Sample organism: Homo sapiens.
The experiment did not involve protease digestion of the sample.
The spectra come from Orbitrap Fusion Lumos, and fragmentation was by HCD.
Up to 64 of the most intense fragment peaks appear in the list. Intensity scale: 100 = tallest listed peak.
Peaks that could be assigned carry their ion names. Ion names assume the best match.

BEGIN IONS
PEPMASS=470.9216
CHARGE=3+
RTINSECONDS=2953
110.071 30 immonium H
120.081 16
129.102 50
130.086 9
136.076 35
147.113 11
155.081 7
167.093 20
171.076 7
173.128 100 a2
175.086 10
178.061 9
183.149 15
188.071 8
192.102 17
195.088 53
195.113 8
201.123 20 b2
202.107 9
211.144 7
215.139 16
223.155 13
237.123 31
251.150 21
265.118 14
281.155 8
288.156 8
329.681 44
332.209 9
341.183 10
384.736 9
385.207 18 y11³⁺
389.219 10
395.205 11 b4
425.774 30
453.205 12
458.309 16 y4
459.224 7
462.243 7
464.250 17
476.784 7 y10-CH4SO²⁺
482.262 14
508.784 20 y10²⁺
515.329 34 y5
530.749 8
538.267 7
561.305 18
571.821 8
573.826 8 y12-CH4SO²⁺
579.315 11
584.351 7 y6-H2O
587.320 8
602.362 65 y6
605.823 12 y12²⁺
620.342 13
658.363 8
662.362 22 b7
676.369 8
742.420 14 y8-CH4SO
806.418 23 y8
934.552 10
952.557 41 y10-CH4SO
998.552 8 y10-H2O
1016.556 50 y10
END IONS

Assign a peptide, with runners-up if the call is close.
1. SLGHPIGM(+15.99)SGARIV (confidence 0.99)